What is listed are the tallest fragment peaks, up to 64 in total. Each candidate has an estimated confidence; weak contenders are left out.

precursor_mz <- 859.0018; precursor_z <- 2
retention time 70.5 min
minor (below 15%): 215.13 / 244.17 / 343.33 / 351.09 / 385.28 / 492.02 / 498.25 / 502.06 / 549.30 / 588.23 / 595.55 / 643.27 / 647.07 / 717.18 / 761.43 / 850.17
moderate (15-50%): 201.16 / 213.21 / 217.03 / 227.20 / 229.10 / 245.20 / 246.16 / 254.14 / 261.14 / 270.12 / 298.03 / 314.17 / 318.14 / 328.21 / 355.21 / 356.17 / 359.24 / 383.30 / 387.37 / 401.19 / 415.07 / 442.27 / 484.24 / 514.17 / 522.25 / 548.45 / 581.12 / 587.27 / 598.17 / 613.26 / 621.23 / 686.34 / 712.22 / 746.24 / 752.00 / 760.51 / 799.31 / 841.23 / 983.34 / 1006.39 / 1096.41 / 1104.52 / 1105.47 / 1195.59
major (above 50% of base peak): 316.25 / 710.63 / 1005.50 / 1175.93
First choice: VPTPFAVGDVIVYLVK - 0.99
Modifications: none; Molecular formula: C84H133N17O21; Calculated mass: 1715.9862 Da; Mass error: +1.7 ppm; Bonds covered: 8 of 15; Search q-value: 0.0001; Neutral mass: 1715.989 Da; Stretches of unproven order: V1-T3, P4-F5, G8-V10, L14-K16
Marked peaks: y2-NH3 229.10, a3 270.12, b3 298.03, y3 359.24, a5 514.17, y4 522.25, b6 613.26, y5 621.23, y13^2+ 710.63, b7 712.22, precursor-H2O^2+ 850.17, b10 983.34, y9 1005.50, y9 isotope 1006.39, b11 1096.41, y10 1104.52, y10 isotope 1105.47, y11 1175.93, b12 1195.59

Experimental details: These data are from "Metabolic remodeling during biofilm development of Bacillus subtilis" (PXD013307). This sample is of Bacillus subtilis subsp. subtilis NCIB 3610 = ATCC 6051 = DSM 10 origin. Experimental condition: strain: NCIB 3610; material: pellicle biofilm cells; time: 32 h. Proteins were digested with trypsin. Which fragmentation method? HCD. The fragment scans are low resolution (about ±0.5 m/z).